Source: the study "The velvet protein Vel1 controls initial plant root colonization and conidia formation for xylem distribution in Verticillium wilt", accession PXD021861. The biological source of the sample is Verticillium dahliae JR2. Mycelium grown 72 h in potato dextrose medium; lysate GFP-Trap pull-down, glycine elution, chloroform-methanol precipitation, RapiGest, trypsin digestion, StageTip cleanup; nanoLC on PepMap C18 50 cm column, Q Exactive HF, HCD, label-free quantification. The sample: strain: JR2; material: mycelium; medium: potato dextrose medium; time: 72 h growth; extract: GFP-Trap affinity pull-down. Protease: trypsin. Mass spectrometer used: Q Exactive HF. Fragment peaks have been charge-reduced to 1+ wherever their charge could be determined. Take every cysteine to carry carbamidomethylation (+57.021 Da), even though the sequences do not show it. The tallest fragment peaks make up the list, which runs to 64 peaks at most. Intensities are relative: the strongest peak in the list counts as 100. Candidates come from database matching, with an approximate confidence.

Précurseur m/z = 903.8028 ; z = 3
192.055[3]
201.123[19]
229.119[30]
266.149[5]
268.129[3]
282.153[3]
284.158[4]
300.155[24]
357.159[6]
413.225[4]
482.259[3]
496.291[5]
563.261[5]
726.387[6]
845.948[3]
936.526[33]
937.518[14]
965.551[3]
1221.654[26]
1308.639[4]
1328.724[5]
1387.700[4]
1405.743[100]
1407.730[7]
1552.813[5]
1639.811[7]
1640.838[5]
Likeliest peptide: VEALSLTCPVSFPSPSTPLTEALHR
Probability: 0.90
PTMs: only the fixed ones
Theoretical neutral mass: 2708.3844 Da
Intensity explained: 78%
Residues whose order the peaks leave open: V1-E2, L4-S11, P13-S14, P15-T17, P18-L19, T20-R25
Fragment assignments: 726.387 y6; 936.526 y8; 1221.654 y11; 1405.743 y13; 1552.813 y14; 229.119 b2; 300.155 b3; 482.259 b5-H2O; 201.123 a2; 266.149 internal PVS-H2O; 284.158 internal PVS; 357.159 internal CPV